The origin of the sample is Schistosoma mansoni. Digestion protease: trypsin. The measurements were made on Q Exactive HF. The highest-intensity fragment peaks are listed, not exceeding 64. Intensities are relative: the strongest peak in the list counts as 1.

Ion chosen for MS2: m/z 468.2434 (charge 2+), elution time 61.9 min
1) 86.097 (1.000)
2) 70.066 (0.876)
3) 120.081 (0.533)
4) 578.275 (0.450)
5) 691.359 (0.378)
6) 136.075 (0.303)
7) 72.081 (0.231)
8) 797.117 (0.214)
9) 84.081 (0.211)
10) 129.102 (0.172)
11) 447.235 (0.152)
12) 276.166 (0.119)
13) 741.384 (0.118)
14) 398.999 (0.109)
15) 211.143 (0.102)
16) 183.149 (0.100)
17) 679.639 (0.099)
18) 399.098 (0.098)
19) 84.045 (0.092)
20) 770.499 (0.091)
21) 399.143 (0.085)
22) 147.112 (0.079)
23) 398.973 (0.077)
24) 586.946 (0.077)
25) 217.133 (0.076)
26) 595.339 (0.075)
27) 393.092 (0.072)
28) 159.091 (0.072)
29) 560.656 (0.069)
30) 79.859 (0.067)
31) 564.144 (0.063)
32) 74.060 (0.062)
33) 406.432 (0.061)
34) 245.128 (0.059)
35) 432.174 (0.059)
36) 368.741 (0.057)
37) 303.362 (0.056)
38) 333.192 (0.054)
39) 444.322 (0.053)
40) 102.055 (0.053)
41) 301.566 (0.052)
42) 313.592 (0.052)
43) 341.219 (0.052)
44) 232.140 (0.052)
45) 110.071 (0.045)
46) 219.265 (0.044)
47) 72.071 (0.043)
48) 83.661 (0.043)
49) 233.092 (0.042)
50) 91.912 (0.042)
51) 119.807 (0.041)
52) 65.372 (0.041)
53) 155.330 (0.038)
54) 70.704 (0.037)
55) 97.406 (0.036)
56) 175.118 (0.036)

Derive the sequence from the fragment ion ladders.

From precursor m/z 468.2434 and charge 2+, the neutral mass comes to 934.472 Da.

The y-ion series, read from the C-terminus, with a start of 19.018 (water plus a proton):
y1 147.112: +128.094 = K
y2 333.192: +186.080 = W
y? 447.235: +114.043 = perhaps N, or G + G
y? 578.275: +131.040 = M
y? 691.359: +113.084 = L/I
Interval from the last y ion to the full peptide (MH+): 244.12 = a gap that may be F + P, or L/I + M (this step gives no order)

Reading, N- to C-terminus: <gap 244.12>LM<gap 114.043>WK (unresolved stretches are given as masses). Mass does not tell L from I, so L stands for either.

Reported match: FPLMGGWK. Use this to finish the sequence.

244.12: FP, 244.121 by calculation
114.043: GG, 114.043 by calculation
Calculated mass 934.473 Da; observed 934.472 Da.

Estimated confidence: 98%
Marked peaks: 86.097 [immonium L/I], 70.066 [immonium P], 120.081 [immonium F], 578.275 [y5+], 691.359 [y6+], 84.081 [immonium K-NH3], 129.102 [y1-H2O+], 447.235 [y4+], 211.143 [internal PL], 183.149 [internal PL-CO], 147.112 [y1+], 217.133 [a2+], 159.091 [immonium W], 245.128 [b2+], 333.192 [y2+]